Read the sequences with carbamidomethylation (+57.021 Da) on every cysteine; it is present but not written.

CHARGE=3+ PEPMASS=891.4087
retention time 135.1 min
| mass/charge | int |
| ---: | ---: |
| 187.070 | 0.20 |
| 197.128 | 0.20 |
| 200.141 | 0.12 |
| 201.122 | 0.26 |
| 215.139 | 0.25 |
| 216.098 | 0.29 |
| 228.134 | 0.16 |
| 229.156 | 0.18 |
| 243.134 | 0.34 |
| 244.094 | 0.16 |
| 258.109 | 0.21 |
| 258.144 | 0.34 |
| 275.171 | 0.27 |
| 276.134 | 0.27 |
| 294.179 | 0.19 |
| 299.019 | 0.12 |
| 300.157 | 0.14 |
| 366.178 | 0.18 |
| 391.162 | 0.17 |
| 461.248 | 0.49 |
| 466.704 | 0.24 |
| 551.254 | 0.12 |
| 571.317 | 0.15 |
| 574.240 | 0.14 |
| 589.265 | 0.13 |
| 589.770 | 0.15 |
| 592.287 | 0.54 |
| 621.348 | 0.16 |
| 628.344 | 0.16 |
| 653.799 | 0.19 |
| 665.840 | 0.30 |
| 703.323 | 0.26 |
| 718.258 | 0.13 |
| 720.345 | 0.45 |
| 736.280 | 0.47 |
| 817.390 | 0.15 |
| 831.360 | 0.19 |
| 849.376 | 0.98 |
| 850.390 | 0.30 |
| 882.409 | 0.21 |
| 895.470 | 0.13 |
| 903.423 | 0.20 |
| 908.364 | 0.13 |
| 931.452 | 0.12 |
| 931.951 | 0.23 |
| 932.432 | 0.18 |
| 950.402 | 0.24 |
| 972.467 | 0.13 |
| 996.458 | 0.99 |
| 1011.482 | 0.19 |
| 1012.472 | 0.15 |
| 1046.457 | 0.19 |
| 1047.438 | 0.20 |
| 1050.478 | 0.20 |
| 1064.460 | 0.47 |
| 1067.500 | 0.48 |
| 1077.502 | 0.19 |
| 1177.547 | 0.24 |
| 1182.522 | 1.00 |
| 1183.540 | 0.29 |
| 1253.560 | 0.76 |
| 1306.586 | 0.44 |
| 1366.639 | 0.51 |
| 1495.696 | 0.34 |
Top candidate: FQDSEEITNIELADAFEQMWQK, probability 99%
Modifications: none; Formula: C118H174N28O41S; Calculated monoisotopic mass: 2671.2112 Da; Precursor mass error: -2.6 ppm; Share of listed intensity explained: 73%; From protein: GPI-anchor transamidase (Pigk, A0A8C2LJB6); Protein's organism: Cricetulus griseus; Precursor neutral mass: 2671.204 Da; Order taken from the database: F1-Q2, S4-E6, F16-E17, Q21-K22
Peaks accounted for:
275.171 → y2 +QK
461.248 → y3 +W
592.287 → y4 +M
720.345 → y5 +Q
996.458 → y7 +FE
1067.500 → y8 +A
1182.522 → y9 +D
1253.560 → y10 +A
1366.639 → y11 +L
1495.696 → y12 +E
276.134 → b2 +FQ
391.162 → b3 +D
736.280 → b6 +SEE
849.376 → b7 +I
950.402 → b8 +T
1064.460 → b9 +N
1177.547 → b10 +I
1306.586 → b11 +E
258.144 → y2-NH3
703.323 → y5-NH3
1050.478 → y8-NH3
903.423 → y15-H2O++
718.258 → b6-H2O
831.360 → b7-H2O
1046.457 → b9-H2O
1047.438 → b9-NH3
187.070 → internal AD
197.128 → internal IT-H2O
200.141 → internal NI-CO
215.139 → internal IT
216.098 → internal TN
228.134 → internal NI
243.134 → internal EI
244.094 → internal QD
258.109 → internal EQ
300.157 → internal LAD
574.240 → internal QMWQ

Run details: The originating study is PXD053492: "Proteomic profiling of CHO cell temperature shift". Organism: Cricetulus griseus. Experimental condition: strain: CHO-K1 (monoclonal antibody producing); material: cells; medium: SFM-II; treatment: temperature shift to 31 °C. Proteins were digested with trypsin. Spectra from Orbitrap Eclipse, fragmentation method HCD.